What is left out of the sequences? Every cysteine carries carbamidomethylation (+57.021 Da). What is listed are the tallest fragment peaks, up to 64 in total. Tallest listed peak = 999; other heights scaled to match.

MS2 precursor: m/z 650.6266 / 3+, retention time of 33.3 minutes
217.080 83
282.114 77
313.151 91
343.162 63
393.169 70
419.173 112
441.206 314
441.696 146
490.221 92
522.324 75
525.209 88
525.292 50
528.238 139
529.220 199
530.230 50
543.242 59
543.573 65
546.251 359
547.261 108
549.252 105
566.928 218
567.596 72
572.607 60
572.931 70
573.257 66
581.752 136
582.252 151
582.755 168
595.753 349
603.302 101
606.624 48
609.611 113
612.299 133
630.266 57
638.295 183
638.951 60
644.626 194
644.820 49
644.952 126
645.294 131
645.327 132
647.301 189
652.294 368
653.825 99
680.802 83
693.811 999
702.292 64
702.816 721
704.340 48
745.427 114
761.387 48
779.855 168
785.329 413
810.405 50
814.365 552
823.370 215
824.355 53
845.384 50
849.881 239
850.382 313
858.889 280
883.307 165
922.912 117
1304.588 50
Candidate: SGHHPGET(+79.97)PPLITPGSAQS 99%
Modifications: phosphorylation on T8 | Molecular formula: C80H125N24O31P | Calculated mass: 1948.8680 Da | Share of listed intensity explained: 73% | Backbone bonds with an ion: 11 of 18 | From protein: FXYD domain-containing ion transport regulator 3 (FXYD3, Q14802) | Residues: 69-87 | Protein's organism: Homo sapiens | Observed mass: 1948.858 Da
Fragment annotation:
ion	m/z
y2-NH3	217.080
internal PGSA	313.151
internal TPGS	343.162
b8-H3PO4^2	393.169
b4	419.173
internal PGSAQ	441.206
b9-H3PO4^2	441.696
b10-H3PO4^2	490.221
internal PPLIT	522.324
y6-H2O	528.238
y6-NH3	529.220
y6	546.251
b6	573.257
b11^2	595.753
b12-H3PO4^2	603.302
y7-NH3	630.266
parent-H2O^3	644.626
parent-NH3^3	644.952
y7	647.301
b12^2	652.294
b13-H3PO4^2	653.825
b13-H2O^2	693.811
b7	702.292
b13^2	702.816
b15^2	779.855
b8-H3PO4	785.329
b16-H2O^2	814.365
b16^2	823.370
b17-H2O^2	849.881
b17-H2O^2 isotope	850.382
b17^2	858.889
b8	883.307
b18^2	922.912

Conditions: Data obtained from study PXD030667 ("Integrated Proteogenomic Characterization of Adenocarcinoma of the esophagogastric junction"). The sample originates from Homo sapiens. The protease here was trypsin. The data come from autoflex.